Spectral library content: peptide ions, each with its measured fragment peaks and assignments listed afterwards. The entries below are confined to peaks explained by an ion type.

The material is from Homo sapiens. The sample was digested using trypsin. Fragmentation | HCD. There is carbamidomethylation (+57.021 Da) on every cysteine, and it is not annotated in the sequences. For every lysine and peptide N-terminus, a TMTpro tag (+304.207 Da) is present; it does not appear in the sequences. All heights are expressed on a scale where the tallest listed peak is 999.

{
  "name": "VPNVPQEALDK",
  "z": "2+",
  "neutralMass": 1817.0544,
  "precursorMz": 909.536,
  "ms2": [[212.103, 189, "int. PN"], [226.119, 78, "int. PQ"], [305.215, 284, "tag ion"], [311.171, 92, "int. PNV"], [355.161, 77, "int. PQE"], [376.289, 451, "a1"], [404.284, 999, "b1"], [426.198, 85, "int. PQEA"], [451.321, 347, "y1"], [552.814, 42, "y7++"], [566.348, 182, "y2"], [615.380, 203, "b3"], [654.307, 80, "int. PQEALD"], [679.432, 131, "y3"], [686.453, 123, "a4"], [714.448, 222, "b4"], [750.468, 140, "y4"], [879.510, 90, "y5"], [1086.611, 39, "y7-H2O"], [1104.622, 590, "y7"], [1203.688, 49, "y8"], [1414.787, 235, "y10"]]
}
Assignment confidence: confident

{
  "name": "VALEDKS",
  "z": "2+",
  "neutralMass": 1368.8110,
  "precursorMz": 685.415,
  "ms2": [[305.215, 589, "tag ion"], [376.289, 459, "a1"], [404.284, 999, "b1"], [475.321, 689, "b2"], [538.353, 925, "y2"], [588.406, 460, "b3"], [653.381, 386, "y3"], [717.448, 440, "b4"], [782.422, 344, "y4"], [832.475, 827, "b5"], [895.507, 320, "y5"], [966.543, 681, "y6"]]
}
Assignment confidence: probable

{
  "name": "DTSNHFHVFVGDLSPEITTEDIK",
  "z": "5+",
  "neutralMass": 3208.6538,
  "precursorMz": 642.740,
  "ms2": [[110.071, 173, "H immonium"], [120.081, 167, "F immonium"], [185.092, 98, "int. SP"], [199.108, 139, "int. PE-CO"], [201.123, 98, "int. LS"], [203.103, 99, "int. TT"], [227.103, 401, "int. PE"], [314.135, 82, "int. SPE"], [340.187, 85, "int. PEI"], [346.125, 72, "int. TED"], [420.242, 65, "b1"], [430.216, 103, "b5++"], [451.321, 999, "y1"], [503.749, 108, "b6++"], [554.273, 183, "b12+++"], [564.405, 251, "y2"], [572.279, 479, "b7++"], [621.813, 382, "b8++"], [679.432, 275, "y3"], [695.347, 256, "b9++"], [722.364, 71, "b4"], [744.881, 197, "b10++"], [808.474, 104, "y4"], [830.905, 568, "b12++"], [859.423, 92, "b5"], [887.447, 132, "b13++"], [921.958, 245, "b14-H2O++"], [930.963, 164, "b14++"], [1006.491, 111, "b6"], [1044.011, 72, "b16++"]]
}
Assignment confidence: confident

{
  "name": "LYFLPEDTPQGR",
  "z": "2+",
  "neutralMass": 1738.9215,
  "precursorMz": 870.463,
  "ms2": [[120.081, 156, "F immonium"], [136.075, 94, "Y immonium"], [175.119, 215, "y1"], [181.097, 79, "int. TP-H2O"], [199.108, 87, "int. TP"], [226.118, 103, "int. PQ"], [305.215, 238, "tag ion"], [342.129, 66, "int. PED"], [390.305, 211, "a1"], [418.299, 418, "b1"], [440.224, 146, "y4-NH3"], [457.251, 184, "y4"], [541.274, 74, "y5-NH3"], [558.298, 999, "y5"], [581.363, 246, "b2"], [673.324, 131, "y6"], [700.433, 89, "a3"], [728.431, 324, "b3"], [841.513, 250, "b4"], [899.420, 361, "y8"], [1012.506, 97, "y9"], [1159.571, 129, "y10"], [1182.640, 81, "b7"], [1322.634, 167, "y11"]]
}
Assignment confidence: probable

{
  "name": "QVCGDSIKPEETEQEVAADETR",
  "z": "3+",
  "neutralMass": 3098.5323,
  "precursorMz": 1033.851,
  "ms2": [[175.119, 669, "y1"], [276.166, 999, "y2"], [305.216, 311, "tag ion"], [405.209, 693, "y3"], [433.274, 751, "b1"], [520.236, 357, "y4"], [532.343, 286, "b2"], [591.272, 268, "y5"], [662.311, 446, "y6"], [748.925, 369, "b8++"], [749.425, 524, "b8++ iso1"], [761.382, 300, "y7"], [864.424, 751, "b5"], [951.444, 328, "b6"], [1064.548, 316, "b7"], [1603.710, 524, "y14"]]
}
Assignment confidence: confident

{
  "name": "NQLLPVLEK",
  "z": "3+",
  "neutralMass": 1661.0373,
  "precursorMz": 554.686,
  "ms2": [[169.133, 508, "int. PV-CO"], [197.128, 269, "int. PV"], [305.217, 72, "tag ion"], [419.259, 214, "b1"], [436.286, 177, "y5-H2O++"], [445.289, 114, "y5++"], [451.322, 310, "y1"], [519.321, 66, "a2"], [547.317, 999, "b2"], [580.364, 352, "y2"], [632.406, 167, "a3"], [660.401, 604, "b3"], [693.444, 444, "y3"], [773.484, 418, "b4"], [792.518, 120, "y4"], [889.571, 259, "y5"]]
}
Assignment confidence: confident